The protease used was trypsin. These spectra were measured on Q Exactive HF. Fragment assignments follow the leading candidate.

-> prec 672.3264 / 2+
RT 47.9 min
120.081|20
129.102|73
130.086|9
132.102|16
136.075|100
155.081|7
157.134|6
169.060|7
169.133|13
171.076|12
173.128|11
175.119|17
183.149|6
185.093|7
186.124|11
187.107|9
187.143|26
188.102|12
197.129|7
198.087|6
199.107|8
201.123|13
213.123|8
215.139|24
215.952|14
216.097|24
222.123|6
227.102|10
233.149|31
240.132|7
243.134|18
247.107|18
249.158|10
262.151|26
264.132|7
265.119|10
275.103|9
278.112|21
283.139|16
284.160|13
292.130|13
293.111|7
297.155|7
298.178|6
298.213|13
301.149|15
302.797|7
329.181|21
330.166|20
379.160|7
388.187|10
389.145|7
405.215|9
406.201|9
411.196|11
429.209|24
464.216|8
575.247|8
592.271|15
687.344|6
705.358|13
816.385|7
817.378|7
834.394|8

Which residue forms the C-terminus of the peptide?
L/I (leucine or isoleucine).

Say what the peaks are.
| m/z | ion |
|---|---|
| 132.102 | y1 |
| 233.149 | y2 |
| 301.149 | b3 |
| 429.209 | b4 |
| 592.271 | b5 |
| 705.358 | b6 |
| 834.394 | b7 |
| 215.139 | y2-H2O |
| 329.181 | y3-H2O |
| 330.166 | y3-NH3 |
| 283.139 | b3-H2O |
| 411.196 | b4-H2O |
| 575.247 | b5-NH3 |
| 687.344 | b6-H2O |
| 816.385 | b7-H2O |
| 817.378 | b7-NH3 |
| 379.160 | internal YNT |
| 405.215 | internal QYL |
| 136.075 | imm(Y) |

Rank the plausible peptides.
DGKQYLEYNTL
Conf.: very high

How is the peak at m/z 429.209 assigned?
That's b4 at m/z 429.209, in other words the first 4 residues (DGKQ), charge 1+.

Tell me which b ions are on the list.
b3, b4, b5, b6 and b7.